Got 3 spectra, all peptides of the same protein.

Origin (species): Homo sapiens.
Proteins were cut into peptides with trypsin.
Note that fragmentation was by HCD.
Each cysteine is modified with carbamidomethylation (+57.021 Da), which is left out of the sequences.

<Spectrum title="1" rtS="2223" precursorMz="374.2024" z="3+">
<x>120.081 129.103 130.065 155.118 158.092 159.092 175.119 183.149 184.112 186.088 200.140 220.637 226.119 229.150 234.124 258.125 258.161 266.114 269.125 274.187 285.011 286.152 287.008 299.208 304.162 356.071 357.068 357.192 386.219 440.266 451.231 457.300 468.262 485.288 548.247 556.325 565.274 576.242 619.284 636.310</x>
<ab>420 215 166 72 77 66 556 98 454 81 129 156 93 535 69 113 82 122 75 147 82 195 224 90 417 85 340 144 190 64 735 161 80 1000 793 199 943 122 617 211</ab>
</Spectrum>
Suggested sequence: KAWVANFER (very high, 99%)
What each peak is:
| m/z | ion |
|---|---|
| 120.081 | imm(F) |
| 158.092 | y1-NH3 |
| 159.092 | imm(W) |
| 175.119 | y1 |
| 186.088 | internal AN |
| 200.140 | b2 |
| 226.119 | y3++ |
| 258.125 | internal AW |
| 286.152 | y2-H2O |
| 304.162 | y2 |
| 357.192 | internal AWV |
| 386.219 | b3 |
| 451.231 | y3 |
| 468.262 | b4-NH3 |
| 485.288 | b4 |
| 548.247 | y4-NH3 |
| 556.325 | b5 |
| 565.274 | y4 |
| 619.284 | y5-NH3 |
| 636.310 | y5 |

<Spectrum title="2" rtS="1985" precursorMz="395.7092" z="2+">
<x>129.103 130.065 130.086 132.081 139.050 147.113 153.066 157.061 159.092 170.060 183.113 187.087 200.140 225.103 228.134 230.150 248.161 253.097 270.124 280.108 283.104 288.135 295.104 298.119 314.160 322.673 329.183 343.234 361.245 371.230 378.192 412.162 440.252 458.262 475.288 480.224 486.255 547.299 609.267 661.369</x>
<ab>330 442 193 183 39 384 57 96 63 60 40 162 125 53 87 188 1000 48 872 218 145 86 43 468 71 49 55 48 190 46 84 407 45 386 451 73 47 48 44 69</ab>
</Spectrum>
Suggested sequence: EWNITK (very high, 99%)
What each peak is:
| m/z | ion |
|---|---|
| 129.103 | y1-H2O |
| 130.086 | y1-NH3 |
| 147.113 | y1 |
| 159.092 | imm(W) |
| 200.140 | internal NI-CO |
| 228.134 | internal NI |
| 230.150 | y2-H2O |
| 248.161 | y2 |
| 288.135 | a2 |
| 298.119 | b2-H2O |
| 322.673 | y5-NH3++ |
| 329.183 | internal NIT |
| 343.234 | y3-H2O |
| 361.245 | y3 |
| 412.162 | b3-H2O |
| 458.262 | y4-NH3 |
| 475.288 | y4 |
| 661.369 | y5 |

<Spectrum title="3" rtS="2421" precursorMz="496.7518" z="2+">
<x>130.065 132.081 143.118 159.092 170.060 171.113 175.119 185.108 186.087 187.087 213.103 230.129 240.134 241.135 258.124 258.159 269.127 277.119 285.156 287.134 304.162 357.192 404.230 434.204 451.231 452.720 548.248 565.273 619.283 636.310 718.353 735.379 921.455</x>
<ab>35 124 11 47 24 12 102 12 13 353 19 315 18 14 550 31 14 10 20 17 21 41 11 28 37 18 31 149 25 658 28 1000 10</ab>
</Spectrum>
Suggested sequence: AWVANFER (very high, 99%)
What each peak is:
| m/z | ion |
|---|---|
| 143.118 | internal VA-CO |
| 159.092 | imm(W) |
| 171.113 | internal VA |
| 175.119 | y1 |
| 186.087 | internal AN |
| 230.129 | a2 |
| 258.124 | b2 |
| 277.119 | internal FE |
| 285.156 | internal VAN |
| 287.134 | y2-NH3 |
| 304.162 | y2 |
| 357.192 | b3 |
| 434.204 | y3-NH3 |
| 451.231 | y3 |
| 452.720 | y7-NH3++ |
| 548.248 | y4-NH3 |
| 565.273 | y4 |
| 619.283 | y5-NH3 |
| 636.310 | y5 |
| 718.353 | y6-NH3 |
| 735.379 | y6 |
| 921.455 | y7 |

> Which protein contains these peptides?
Cryptochrome-1 (CRY1, Q16526).

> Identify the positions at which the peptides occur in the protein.
EWNITK (90-95), KAWVANFER (228-236), AWVANFER (229-236).

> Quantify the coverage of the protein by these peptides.
Residues covered: 15; residues in the protein: 586; coverage: 3%.